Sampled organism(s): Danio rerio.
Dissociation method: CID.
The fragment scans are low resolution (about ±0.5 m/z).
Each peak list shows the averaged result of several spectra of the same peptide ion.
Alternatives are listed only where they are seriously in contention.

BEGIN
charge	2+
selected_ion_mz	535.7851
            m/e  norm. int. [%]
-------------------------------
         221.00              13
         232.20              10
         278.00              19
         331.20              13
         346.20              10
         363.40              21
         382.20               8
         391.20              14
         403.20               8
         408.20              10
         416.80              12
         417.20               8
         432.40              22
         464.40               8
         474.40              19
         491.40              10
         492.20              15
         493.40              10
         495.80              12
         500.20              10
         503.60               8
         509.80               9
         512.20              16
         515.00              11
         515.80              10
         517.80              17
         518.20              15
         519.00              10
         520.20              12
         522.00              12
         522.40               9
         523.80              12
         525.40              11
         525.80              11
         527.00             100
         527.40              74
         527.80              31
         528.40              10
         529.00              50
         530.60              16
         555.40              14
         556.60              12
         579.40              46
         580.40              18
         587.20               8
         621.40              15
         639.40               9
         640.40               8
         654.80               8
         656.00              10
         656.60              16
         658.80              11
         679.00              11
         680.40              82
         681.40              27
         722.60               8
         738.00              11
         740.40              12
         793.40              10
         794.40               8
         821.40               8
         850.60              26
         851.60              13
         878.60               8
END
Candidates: {"GYGLTFTVGR": "99%"}
Modifications: none
Formula: C49H75N13O14
Intensity explained: 43%
Residues the ladder does not order: G1-Y2, G9-R10
Ion assignments: b2 221.00; y2 232.20; b3 278.00; y3 331.20; b4 391.20; y4 432.40; b5 492.20; precursor-H2O^2 527.00; y5 579.40; y5 iso1 580.40; b6-H2O 621.40; b6 639.40; y6 680.40; y6 iso1 681.40; b7 740.40; y7 793.40; b8-H2O 821.40; y8 850.60; y8 iso1 851.60